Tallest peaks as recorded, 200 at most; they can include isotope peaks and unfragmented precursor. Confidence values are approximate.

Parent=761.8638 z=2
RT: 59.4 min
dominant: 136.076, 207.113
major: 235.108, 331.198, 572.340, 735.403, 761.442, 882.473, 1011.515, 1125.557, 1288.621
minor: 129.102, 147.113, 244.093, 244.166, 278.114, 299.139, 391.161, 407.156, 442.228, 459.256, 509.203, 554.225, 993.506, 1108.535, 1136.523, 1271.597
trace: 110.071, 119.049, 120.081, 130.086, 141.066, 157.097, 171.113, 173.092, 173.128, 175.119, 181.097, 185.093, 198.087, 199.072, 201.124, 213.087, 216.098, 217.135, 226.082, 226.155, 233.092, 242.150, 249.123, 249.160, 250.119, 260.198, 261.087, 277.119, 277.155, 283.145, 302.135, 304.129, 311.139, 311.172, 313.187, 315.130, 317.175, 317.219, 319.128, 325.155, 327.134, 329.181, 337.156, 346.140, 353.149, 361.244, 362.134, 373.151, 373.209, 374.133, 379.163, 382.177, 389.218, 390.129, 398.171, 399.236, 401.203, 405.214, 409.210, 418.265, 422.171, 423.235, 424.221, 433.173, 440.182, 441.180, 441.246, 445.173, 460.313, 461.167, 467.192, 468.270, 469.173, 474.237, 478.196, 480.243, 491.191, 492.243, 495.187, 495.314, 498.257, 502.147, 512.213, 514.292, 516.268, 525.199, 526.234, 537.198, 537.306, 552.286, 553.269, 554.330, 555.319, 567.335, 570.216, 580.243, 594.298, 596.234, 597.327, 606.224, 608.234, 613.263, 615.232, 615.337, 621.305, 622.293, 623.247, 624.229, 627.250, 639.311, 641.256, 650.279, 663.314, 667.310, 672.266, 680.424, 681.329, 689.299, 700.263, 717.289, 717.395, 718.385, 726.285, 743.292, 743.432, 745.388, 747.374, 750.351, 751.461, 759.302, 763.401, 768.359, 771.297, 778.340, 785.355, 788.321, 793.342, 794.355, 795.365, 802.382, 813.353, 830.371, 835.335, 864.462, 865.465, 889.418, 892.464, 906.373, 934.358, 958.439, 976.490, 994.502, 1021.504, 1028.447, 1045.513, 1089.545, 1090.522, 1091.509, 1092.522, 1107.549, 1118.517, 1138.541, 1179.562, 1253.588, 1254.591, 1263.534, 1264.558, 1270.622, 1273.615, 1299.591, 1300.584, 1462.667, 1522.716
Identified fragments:
y1 +K 147.113
y2 +P 244.166
y3 +S 331.198
y4 +Q 459.256
y5 +L 572.340
y6 +Y 735.403
y7 +F 882.473
y8 +E 1011.515
y9 +N 1125.557
y10 +Y 1288.621
b2 +AY 235.108
b3 +Y 398.171
b4 +N 512.213
b5 +E 641.256
b6 +F 788.321
y1-H2O 129.102
y1-NH3 130.086
y2-H2O 226.155
y3-H2O 313.187
y4-H2O 441.246
y4-NH3 442.228
y5-H2O 554.330
y5-NH3 555.319
y6-H2O 717.395
y7-H2O 864.462
y8-H2O 993.506
y9-H2O 1107.549
y9-NH3 1108.535
y10-H2O 1270.622
y10-NH3 1271.597
b4-NH3 495.187
b5-H2O 623.247
b5-NH3 624.229
b6-NH3 771.297
b7-NH3 934.358
a2 207.113
a5 613.263
parent 1522.716
int SP-CO 157.097
int SP 185.093
int QS-H2O 198.087
int QS 216.098
int NE-H2O 226.082
int LQ 242.150
int NE 244.093
int EF-CO 249.123
int YL-CO 249.160
int YN-CO 250.119
int EF 277.119
int YL 277.155
int YN 278.114
int FY-CO 283.145
int YY-CO 299.139
int FY 311.139
int LQS-H2O 311.172
int YY 327.134
int LQS 329.181
int NEF-H2O 373.151
int NEF 391.161
int YLQ 405.214
int YNE 407.156
int EFY-H2O 422.171
int FYL 424.221
int EFY 440.182
int YYN 441.180
int YLQS 492.243
int FYLQ 552.286
int EFYL 553.269
int YNEF 554.225
int YYNE 570.216
Imm-F 120.081
Imm-Y 136.076
y7-H2O 13C 865.465
y8-H2O 13C 994.502
First choice: AYYNEFYLQSPK
Confidence: 99%
Molecular formula: C73H99N15O21 | Mass error: -0.6 ppm | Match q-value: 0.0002 | Observed mass: 1521.713 Da

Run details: Proteins were digested with trypsin. The spectra were recorded on Orbitrap Exploris 480.